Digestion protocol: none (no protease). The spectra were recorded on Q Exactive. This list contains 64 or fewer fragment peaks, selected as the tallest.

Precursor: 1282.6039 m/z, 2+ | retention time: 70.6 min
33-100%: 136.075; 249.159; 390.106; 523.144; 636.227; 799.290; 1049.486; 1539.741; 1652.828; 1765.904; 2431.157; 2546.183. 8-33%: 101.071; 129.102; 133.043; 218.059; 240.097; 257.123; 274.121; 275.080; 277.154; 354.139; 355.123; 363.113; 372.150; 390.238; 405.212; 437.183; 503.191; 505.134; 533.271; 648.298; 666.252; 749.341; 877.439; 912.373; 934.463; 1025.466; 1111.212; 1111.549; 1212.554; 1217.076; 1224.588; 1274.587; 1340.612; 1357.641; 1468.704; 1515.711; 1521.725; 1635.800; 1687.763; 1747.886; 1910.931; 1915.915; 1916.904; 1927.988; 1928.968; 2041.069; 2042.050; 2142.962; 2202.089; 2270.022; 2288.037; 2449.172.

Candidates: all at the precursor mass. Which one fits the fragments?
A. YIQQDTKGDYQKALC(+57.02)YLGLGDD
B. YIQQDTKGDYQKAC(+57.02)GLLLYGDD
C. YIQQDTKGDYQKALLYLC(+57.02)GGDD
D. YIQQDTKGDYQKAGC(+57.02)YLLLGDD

C, i.e. YIQQDTKGDYQKALLYLC(+57.02)GGDD.

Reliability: 99%
Fragment matches:
mz,ion
523.144,y5+
1765.904,b15+
1652.828,b14+
636.227,y6+
799.290,y7+
249.159,a2+
2431.157,b21+
390.106,C(+57.02)GGD internal
1049.486,b9+
1539.741,b13+
136.075,immonium Y
1928.968,b16+
277.154,b2+
2270.022,y20-H2O+
2042.050,b17+
1687.763,y15+
1521.725,b13-H2O+
405.212,b3+
912.373,y8+
1468.704,b12+
1340.612,b11+
274.121,LC(+57.02) internal
648.298,b5+
2288.037,y20+
1515.711,y13+
505.134,y5-H2O+
1224.588,y11+
2202.089,b18+
275.080,C(+57.02)GG internal
437.183,YLC(+57.02) internal
101.071,immonium Q
1212.554,b10+
1916.904,y17+
372.150,QQD internal
749.341,b6+
1025.466,y9+
257.123,QQ internal
218.059,C(+57.02)G internal
1635.800,b14-NH3+
1747.886,b15-H2O+
877.439,b7+
133.043,immonium C(cam)
390.238,LLY internal
934.463,b8+
363.113,y4+
2142.962,y19-NH3+
533.271,b4+